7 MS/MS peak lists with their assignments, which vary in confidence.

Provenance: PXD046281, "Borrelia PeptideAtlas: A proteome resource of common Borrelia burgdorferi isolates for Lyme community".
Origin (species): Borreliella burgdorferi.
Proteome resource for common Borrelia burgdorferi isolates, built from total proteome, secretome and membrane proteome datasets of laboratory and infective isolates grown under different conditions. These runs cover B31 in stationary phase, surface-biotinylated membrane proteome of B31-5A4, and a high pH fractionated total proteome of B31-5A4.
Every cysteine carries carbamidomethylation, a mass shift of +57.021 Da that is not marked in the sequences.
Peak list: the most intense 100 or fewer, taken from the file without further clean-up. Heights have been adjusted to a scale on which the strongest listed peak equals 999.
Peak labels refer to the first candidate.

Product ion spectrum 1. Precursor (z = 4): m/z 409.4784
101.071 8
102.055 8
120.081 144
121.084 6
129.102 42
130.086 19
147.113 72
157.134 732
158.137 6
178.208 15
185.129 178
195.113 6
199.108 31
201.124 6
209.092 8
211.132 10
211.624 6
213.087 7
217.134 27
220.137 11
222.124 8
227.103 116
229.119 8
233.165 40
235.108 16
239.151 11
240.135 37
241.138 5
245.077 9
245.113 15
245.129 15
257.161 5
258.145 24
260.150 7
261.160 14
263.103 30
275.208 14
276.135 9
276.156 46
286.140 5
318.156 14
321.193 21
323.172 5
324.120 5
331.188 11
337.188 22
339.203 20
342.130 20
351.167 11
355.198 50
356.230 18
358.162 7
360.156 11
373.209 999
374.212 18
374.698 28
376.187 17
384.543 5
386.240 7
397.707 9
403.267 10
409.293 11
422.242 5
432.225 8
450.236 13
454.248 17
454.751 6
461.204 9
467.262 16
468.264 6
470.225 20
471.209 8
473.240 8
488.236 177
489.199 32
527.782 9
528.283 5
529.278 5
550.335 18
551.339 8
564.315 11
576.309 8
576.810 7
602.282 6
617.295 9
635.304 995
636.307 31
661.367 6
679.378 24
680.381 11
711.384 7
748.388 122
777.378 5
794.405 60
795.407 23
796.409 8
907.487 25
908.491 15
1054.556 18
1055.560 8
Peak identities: no ion series assigned
Proposed peptide: no peptide assigned

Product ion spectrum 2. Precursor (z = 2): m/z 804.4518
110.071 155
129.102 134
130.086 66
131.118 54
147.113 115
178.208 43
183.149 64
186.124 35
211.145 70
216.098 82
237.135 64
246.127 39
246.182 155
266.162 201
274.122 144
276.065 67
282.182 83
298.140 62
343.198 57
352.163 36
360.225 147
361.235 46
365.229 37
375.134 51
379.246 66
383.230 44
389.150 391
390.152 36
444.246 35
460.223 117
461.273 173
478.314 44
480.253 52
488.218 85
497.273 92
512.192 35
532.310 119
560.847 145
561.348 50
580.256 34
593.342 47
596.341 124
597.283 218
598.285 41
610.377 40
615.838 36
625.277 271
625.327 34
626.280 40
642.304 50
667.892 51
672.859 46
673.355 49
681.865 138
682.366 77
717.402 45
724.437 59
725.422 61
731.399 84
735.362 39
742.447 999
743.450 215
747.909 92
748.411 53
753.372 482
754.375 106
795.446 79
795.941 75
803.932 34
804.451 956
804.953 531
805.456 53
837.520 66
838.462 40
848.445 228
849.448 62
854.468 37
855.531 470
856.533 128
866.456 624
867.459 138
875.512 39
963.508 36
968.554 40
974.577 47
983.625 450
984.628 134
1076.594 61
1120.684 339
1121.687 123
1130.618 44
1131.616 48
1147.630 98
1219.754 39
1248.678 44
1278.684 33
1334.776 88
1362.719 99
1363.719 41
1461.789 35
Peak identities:
110.071 immonium H
129.102 y(1)-H2O
130.086 y(1)-NH3
147.113 y(1)
183.149 IP-CO internal
211.145 IP internal
216.098 TN internal
237.135 VH internal
246.127 a(2)
246.182 y(2)
266.162 HK internal
274.122 b(2)
276.065 CD internal
282.182 PLA internal
343.198 y(3)-NH3
352.163 DVH internal
360.225 y(3)
361.235 y(3) 13C
365.229 VHK internal
375.134 CDV internal
379.246 HKI internal
383.230 PLAT internal
389.150 b(3)
390.152 b(3) 13C
444.246 y(4)-NH3
460.223 a(4)
461.273 y(4)
478.314 VHKI internal
480.253 DVHK internal
488.218 b(4)
497.273 PLATN internal
512.192 CDVH internal
532.310 y(5)
560.847 y(10)++
561.348 y(10)++ 13C
596.341 PLATNV internal
597.283 a(5)
598.285 a(5) 13C
610.377 y(11)++
615.838 b(11)-H2O++
625.277 b(5)
626.280 b(5) 13C
667.892 y(12)++
672.859 b(12)-H2O++
673.355 b(12)-NH3++
681.865 b(12)++
682.366 b(12)++ 13C
724.437 y(7)-H2O
725.422 y(7)-NH3
731.399 b(13)++
735.362 b(6)-H2O
742.447 y(7)
743.450 y(7) 13C
747.909 y(13)++
748.411 y(13)++ 13C
753.372 b(6)
754.375 b(6) 13C
795.446 parent-H2O++
795.941 parent-H2O++ 13C
804.451 parent++
804.953 parent++ 13C
805.456 parent++ 13C2
837.520 y(8)-H2O
838.462 a(7)
848.445 b(7)-H2O
849.448 b(7)-H2O 13C
855.531 y(8)
856.533 y(8) 13C
866.456 b(7)
867.459 b(7) 13C
963.508 b(8)
983.625 y(9)
984.628 y(9) 13C
1076.594 b(9)
1120.684 y(10)
1121.687 y(10) 13C
1147.630 b(10)
1219.754 y(11)
1248.678 b(11)
1334.776 y(12)
1362.719 b(12)
1363.719 b(12) 13C
1461.789 b(13)
Proposed peptide: LCDVHKIPLATNVK
P(correct): 0.99

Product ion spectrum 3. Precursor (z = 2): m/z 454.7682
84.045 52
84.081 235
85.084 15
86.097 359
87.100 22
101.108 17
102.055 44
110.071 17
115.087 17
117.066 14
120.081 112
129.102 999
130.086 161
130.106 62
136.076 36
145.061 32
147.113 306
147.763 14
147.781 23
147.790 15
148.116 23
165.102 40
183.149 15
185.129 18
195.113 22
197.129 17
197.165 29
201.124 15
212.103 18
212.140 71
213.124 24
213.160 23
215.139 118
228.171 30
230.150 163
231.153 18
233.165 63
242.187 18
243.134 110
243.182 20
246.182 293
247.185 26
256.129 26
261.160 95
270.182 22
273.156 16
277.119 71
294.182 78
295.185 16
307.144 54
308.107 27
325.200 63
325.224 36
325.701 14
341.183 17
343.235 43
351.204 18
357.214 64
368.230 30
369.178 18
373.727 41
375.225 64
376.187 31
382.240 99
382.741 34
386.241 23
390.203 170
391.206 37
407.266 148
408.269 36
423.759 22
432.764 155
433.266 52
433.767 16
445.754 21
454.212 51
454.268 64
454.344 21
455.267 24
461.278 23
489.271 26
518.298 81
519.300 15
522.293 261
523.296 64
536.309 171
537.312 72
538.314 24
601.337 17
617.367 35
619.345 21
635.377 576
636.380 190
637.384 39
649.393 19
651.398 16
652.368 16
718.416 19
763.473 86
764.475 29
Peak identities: no ion series assigned
Proposed peptide: no peptide assigned

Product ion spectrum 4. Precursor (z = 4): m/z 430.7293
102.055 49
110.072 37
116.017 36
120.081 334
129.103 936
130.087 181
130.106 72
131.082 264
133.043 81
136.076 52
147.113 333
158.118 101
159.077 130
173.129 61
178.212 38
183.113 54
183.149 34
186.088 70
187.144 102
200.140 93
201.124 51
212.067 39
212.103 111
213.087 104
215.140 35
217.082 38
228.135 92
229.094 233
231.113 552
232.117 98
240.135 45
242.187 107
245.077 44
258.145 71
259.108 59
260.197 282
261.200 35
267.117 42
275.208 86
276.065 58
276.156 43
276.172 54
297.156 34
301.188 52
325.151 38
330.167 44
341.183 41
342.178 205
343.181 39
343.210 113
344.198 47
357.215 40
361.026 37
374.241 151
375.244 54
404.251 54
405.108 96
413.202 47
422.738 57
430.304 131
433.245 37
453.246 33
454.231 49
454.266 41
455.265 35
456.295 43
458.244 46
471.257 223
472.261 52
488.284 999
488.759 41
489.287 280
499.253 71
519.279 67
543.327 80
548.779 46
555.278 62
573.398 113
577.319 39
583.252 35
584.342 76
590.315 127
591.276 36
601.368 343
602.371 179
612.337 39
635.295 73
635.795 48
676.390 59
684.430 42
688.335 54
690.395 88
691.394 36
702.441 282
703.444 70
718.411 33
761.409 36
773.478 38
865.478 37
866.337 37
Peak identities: no ion series assigned
Proposed peptide: no confident match

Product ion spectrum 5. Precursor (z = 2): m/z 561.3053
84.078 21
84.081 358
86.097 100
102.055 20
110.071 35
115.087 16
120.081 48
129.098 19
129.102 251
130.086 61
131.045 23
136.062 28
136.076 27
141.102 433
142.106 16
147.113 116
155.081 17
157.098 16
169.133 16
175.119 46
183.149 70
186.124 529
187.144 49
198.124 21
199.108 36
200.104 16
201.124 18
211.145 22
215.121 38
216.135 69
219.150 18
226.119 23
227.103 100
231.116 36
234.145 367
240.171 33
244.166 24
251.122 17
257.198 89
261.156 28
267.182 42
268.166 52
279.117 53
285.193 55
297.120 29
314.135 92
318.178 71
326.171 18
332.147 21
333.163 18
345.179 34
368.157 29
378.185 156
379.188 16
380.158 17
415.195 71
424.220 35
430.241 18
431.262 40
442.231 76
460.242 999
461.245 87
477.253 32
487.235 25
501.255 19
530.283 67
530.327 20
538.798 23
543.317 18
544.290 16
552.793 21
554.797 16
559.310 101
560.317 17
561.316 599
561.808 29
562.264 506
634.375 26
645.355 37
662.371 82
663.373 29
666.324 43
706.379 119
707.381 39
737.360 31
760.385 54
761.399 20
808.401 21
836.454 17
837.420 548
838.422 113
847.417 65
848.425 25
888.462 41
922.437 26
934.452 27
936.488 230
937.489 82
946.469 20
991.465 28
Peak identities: no ion series assigned
Proposed peptide: unknown

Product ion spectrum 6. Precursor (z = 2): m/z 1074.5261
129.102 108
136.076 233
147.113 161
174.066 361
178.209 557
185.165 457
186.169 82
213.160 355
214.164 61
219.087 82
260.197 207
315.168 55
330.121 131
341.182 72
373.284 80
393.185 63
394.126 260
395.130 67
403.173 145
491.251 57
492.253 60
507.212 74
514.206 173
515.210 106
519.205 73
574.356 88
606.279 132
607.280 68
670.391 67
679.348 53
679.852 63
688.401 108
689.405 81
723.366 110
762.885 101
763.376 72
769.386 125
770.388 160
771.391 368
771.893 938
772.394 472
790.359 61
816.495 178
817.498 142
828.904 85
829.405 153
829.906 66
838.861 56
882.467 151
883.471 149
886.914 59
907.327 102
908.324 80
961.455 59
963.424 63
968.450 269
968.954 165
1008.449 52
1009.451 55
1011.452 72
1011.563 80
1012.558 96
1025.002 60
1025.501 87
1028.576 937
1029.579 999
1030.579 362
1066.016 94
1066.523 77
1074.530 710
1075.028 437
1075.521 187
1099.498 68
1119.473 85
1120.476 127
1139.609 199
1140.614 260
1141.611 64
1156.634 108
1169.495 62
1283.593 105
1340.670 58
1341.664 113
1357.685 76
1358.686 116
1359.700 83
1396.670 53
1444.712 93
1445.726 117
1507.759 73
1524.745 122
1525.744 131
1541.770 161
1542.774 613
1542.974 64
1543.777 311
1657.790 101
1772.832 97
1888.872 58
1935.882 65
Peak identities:
129.102 y(1)-H2O
136.076 immonium Y
147.113 y(1)
185.165 a(2)
186.169 a(2) 13C
213.160 b(2)
214.164 b(2) 13C
260.197 y(2)
315.168 SNL internal
341.182 PDK internal
373.284 y(3)
394.126 YDD internal
395.130 YDD internal 13C
491.251 b(4)
507.212 IYDD internal
574.356 y(5)
606.279 b(5)
607.280 b(5) 13C
670.391 y(6)-H2O
679.852 y(11)++
688.401 y(6)
689.405 y(6) 13C
723.366 y(12)++
762.885 y(13)-H2O++
763.376 y(13)-NH3++
771.893 y(13)++
772.394 y(13)++ 13C
790.359 b(7)
816.495 y(7)
817.498 y(7) 13C
829.405 y(14)++
829.906 y(14)++ 13C
886.914 y(15)++
968.450 y(16)++
968.954 y(16)++ 13C
1011.563 y(9)-NH3
1012.558 y(9)-NH3 13C
1025.002 y(17)++
1025.501 y(17)++ 13C
1028.576 y(9)
1029.579 y(9) 13C
1030.579 y(9) 13C2
1066.016 parent-NH3++
1066.523 parent-NH3++ 13C
1074.530 parent++
1075.028 parent++ 13C
1075.521 parent++ 13C2
1120.476 b(9)
1139.609 y(10)-NH3
1140.614 y(10)-NH3 13C
1141.611 y(10)-NH3 13C2
1156.634 y(10)
1340.670 y(11)-H2O
1341.664 y(11)-NH3
1358.686 y(11)
1359.700 y(11) 13C
1445.726 y(12)
1524.745 y(13)-H2O
1525.744 y(13)-NH3
1542.774 y(13)
1543.777 y(13) 13C
1657.790 y(14)
1772.832 y(15)
1888.872 b(16)
1935.882 y(16)
Proposed peptide: VIYDDPSW[+15.9949]QPDKNSNLLK
P(correct): 0.90

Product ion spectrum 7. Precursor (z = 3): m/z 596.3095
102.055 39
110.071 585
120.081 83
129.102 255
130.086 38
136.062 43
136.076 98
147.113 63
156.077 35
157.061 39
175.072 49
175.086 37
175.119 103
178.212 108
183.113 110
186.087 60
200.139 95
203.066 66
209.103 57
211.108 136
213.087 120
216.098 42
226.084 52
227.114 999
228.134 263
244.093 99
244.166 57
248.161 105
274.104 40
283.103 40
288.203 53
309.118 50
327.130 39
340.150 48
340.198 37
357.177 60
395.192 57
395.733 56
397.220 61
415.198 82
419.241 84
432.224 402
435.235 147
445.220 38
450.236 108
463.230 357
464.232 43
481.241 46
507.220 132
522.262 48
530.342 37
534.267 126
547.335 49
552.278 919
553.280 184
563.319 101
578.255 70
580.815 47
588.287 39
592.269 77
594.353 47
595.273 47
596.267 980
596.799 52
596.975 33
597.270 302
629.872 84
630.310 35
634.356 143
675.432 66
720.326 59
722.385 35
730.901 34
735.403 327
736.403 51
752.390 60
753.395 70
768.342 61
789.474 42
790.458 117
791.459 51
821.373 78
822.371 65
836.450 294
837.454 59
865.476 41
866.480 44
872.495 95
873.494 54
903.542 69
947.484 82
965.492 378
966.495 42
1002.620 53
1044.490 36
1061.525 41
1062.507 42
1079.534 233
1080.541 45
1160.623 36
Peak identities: no ion series assigned
Proposed peptide: no reliable match